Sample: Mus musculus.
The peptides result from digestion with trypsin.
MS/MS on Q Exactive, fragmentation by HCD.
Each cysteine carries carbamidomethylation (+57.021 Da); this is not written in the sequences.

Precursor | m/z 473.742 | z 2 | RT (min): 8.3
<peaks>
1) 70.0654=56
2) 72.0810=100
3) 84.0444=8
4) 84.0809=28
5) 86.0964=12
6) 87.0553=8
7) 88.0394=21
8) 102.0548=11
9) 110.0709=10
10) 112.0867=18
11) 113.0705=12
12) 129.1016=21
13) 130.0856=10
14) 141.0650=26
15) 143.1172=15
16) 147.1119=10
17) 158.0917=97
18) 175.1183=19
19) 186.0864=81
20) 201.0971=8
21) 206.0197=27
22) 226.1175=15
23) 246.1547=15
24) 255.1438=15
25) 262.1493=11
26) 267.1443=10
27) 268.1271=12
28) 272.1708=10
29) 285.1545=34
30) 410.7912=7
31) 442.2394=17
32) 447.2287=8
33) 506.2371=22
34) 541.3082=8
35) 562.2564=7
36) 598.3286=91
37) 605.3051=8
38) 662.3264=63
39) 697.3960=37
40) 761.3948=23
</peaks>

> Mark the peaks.
y1 +R = 175.1183, y2 +P = 272.1708, y4 +SM[Oxidation] = 506.2371, y5 +V = 605.3051, y6 +G = 662.3264, y7 +V = 761.3948, b2 +NA = 186.0864, b3 +V = 285.1545, y2-NH3 = 255.1438, y4-CH4SO = 442.2394, y5-CH4SO = 541.3082, y6-CH4SO = 598.3286, y7-CH4SO = 697.3960, b3-H2O = 267.1443, b3-NH3 = 268.1271, a1 = 87.0553, a2 = 158.0917, imm. P = 70.0654, imm. V = 72.0810, imm. R-NH3 = 112.0867

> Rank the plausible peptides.
  NAVGVSM[Oxidation]PR: 99%

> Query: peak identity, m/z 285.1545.
The ion at m/z 285.1545 is b3, corresponding to the first 3 residues (NAV), charge 1+.

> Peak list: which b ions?
b2 and b3.